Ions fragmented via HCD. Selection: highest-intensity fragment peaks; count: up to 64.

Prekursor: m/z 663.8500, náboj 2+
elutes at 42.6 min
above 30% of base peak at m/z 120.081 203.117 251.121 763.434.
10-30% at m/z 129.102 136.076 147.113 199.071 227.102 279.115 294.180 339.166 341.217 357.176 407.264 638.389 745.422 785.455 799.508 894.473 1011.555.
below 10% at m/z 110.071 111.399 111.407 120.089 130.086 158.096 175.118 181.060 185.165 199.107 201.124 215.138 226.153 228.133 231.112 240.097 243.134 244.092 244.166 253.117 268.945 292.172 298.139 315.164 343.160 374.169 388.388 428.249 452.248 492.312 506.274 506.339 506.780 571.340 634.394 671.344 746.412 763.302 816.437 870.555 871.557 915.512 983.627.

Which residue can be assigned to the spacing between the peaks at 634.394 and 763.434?
Difference 129.040, in line with glutamate (E) (residue mass 129.043).

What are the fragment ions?
147.11 (y1 +K); 294.18 (y2 +F); 407.26 (y3 +I); 634.39 (y5 +QV); 763.43 (y6 +E); 894.47 (y7 +M); 129.10 (y1-H2O); 130.09 (y1-NH3); 745.42 (y6-H2O); 746.41 (y6-NH3); 339.17 (EQV-H2O internal); 357.18 (EQV internal); 120.08 (imm(F))

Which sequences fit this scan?
ERFMEQVIFK
Conf.: 0.90
Alternative assignments: none
Another precursor seems to contribute: ESVPEFPLSPPK (2+, m/z 663.85): 244.17 (y2); 341.22 (y3); 428.25 (y4); 638.39 (y6); 785.46 (y7); 1011.56 (y9)